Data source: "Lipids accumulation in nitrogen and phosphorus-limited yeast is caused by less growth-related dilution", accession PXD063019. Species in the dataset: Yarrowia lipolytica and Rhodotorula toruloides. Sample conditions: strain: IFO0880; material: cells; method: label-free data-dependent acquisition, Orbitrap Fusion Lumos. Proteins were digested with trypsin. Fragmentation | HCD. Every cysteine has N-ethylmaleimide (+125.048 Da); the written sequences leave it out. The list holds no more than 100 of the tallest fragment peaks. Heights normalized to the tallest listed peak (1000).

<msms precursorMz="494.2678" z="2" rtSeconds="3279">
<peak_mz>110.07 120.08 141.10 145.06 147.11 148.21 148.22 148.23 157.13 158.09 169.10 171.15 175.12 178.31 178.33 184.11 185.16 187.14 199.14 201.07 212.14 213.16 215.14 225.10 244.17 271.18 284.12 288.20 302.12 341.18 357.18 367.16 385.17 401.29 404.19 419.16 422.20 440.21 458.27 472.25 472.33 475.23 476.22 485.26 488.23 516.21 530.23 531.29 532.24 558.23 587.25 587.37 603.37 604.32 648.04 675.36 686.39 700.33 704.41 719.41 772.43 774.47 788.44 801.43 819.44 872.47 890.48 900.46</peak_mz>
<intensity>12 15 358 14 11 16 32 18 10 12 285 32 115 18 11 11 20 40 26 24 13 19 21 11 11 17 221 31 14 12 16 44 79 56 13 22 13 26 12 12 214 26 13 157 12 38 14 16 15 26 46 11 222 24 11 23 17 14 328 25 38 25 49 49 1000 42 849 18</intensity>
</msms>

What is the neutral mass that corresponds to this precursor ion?
986.521 Da, found by subtracting 1.00728 from the m/z and multiplying the difference by 2.

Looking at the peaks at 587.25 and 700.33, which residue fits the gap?
The step is 113.08; leucine or isoleucine (L/I) has residue mass 113.08 and matches it.

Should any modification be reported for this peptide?
Modifications to report: none.

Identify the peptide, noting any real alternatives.
#1 PADTMAILR: almost certain, 99%

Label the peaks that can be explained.
- 819.44: y7
- 890.48: y8
- 141.10: a2
- 704.41: y6
- 169.10: b2
- 603.37: y5
- 284.12: b3
- 472.33: y4
- 485.26: parent-18(2+)
- 175.12: y1
- 385.17: b4
- 401.29: y3
- 801.43: y7-18
- 587.25: b6
- 367.16: b4-18
- 872.47: y8-18
- 516.21: b5
- 288.20: y2
- 419.16: internal ADTM
- 271.18: y2-17
- 357.18: a4
- 700.33: b7
- 158.09: y1-17

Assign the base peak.
m/z 819.44 is identified as y7, representing the last 7 residues (DTMAILR), charge 1+.

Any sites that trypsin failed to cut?
No missed sites.

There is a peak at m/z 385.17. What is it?
The ion observed at m/z 385.17 is b4. It represents the first 4 residues (PADT), charge 1+.